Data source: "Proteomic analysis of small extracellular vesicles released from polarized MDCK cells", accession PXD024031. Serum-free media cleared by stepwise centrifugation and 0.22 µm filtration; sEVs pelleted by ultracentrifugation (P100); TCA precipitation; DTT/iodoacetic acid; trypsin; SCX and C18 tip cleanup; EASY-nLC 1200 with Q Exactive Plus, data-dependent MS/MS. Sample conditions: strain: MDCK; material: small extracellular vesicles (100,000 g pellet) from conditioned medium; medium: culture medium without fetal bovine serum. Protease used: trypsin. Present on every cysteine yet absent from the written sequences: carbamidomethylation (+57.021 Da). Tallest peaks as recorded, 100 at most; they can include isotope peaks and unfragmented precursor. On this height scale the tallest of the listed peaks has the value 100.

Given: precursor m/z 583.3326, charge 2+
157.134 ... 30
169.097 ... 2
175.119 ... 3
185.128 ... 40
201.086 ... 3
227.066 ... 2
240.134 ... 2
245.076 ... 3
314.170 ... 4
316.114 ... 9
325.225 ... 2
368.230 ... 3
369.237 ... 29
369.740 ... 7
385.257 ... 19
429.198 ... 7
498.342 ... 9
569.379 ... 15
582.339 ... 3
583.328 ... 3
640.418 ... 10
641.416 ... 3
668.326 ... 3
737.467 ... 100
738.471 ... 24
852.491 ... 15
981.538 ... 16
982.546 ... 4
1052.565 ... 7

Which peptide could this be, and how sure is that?
LAEDPAALPLR
Probability correct: 0.99

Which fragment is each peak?
- 175.119: y1
- 385.257: y3
- 498.342: y4
- 569.379: y5
- 640.418: y6
- 737.467: y7
- 369.237: y7++
- 852.491: y8
- 981.538: y9
- 1052.565: y10
- 185.128: b2
- 314.170: b3
- 429.198: b4
- 668.326: b7
- 368.230: y3-NH3
- 157.134: a2
- 583.328: p++
- 169.097: int. PA
- 201.086: int. AE
- 227.066: int. ED-H2O
- 240.134: int. PAA
- 245.076: int. ED
- 316.114: int. AED
- 369.740: y7++ isotope
- 641.416: y6 isotope
- 738.471: y7 isotope
- 982.546: y9 isotope

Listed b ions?
b2, b3, b4 and b7.